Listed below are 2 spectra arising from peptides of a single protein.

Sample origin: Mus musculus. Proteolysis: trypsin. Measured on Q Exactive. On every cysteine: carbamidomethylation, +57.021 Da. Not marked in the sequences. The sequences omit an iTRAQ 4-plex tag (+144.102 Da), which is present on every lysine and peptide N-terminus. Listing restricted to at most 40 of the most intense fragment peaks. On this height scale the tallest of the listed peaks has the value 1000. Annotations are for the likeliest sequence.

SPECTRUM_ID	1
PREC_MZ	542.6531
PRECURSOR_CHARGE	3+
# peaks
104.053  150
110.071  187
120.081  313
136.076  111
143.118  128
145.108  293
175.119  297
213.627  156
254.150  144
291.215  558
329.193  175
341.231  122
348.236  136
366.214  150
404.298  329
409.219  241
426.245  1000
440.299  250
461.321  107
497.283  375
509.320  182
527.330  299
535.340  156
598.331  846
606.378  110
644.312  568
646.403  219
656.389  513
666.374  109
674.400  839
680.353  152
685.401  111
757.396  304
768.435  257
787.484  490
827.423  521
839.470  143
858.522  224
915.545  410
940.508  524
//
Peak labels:
y1 +R: 175.119
y3 +PG: 329.193
y4 +P: 426.245
y4(2+): 213.627
y5 +A: 497.283
y6 +T: 598.331
y8 +GI: 768.435
y9 +A: 839.470
b2 +PV: 341.231
b3 +V: 440.299
b4 +S: 527.330
b5 +F: 674.400
b6 +I: 787.484
b7 +A: 858.522
b8 +G: 915.545
y4-NH3: 409.219
b4-H2O: 509.320
b5-H2O: 656.389
a5: 646.403
imm F: 120.081
intact tag: 145.108
Peptide candidates: {"PVVSFIAGITAPPGR": "near certain, 99%"}

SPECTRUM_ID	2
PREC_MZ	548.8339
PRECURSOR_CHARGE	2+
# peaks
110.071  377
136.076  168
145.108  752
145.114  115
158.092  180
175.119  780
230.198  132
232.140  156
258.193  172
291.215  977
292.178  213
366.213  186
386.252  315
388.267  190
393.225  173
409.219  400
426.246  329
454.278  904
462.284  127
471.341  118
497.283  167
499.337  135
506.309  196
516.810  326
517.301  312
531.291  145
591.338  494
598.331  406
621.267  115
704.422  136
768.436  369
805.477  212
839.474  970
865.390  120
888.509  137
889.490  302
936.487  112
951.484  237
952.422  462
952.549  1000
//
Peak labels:
y1 +R: 175.119
y2 +G: 232.140
y4 +PP: 426.246
y5 +A: 497.283
y6 +T: 598.331
y8 +GI: 768.436
y9 +A: 839.474
b1 +I: 258.193
b3 +AG: 386.252
b4 +I: 499.337
y1-NH3: 158.092
y4-NH3: 409.219
a1: 230.198
a4: 471.341
intact tag: 145.108
Peptide candidates: {"IAGITAPPGR": "near certain, 99%"}

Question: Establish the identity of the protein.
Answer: Succinate--CoA ligase [ADP/GDP-forming] subunit alpha, mitochondrial (Suclg1, Q9WUM5).

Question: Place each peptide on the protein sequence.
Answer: PVVSFIAGITAPPGR (281-295), IAGITAPPGR (286-295).

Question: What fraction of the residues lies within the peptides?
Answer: 15 of its 346 residues (4%).